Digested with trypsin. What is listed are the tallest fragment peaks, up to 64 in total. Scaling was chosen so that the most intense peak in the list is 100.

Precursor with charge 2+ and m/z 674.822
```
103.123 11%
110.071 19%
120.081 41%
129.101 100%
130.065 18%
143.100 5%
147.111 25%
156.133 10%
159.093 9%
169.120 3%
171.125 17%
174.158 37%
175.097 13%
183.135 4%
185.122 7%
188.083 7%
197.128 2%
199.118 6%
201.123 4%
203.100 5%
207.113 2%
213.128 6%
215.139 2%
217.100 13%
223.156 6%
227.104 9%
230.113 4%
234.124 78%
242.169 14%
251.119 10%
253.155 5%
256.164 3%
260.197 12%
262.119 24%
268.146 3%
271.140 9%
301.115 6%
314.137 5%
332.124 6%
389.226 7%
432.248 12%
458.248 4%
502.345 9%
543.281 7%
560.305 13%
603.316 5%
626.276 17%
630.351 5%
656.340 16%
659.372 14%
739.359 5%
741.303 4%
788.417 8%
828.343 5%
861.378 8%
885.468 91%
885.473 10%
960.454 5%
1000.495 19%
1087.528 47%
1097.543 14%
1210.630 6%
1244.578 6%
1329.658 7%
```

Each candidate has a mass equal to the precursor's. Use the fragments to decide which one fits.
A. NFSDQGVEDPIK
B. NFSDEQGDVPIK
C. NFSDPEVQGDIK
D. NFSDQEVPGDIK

Answer: C
Matches among the b and y ions: 6 for A, 6 for B, 10 for C and 7 for D.

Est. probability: 0.99
Marked peaks:
ion	m/z
y1-H2O+	129.101
y8+	885.468
a2+	234.124
y10+	1087.528
F immonium	120.081
y1+	147.111
b2+	262.119
y9+	1000.495
PEVQGD internal	626.276
y6+	659.372
y5+	560.305
y4+	432.248
y2+	260.197
PE internal	227.104
y7+	788.417
y5-NH3+	543.281
QGD internal	301.115
b3-NH3+	332.124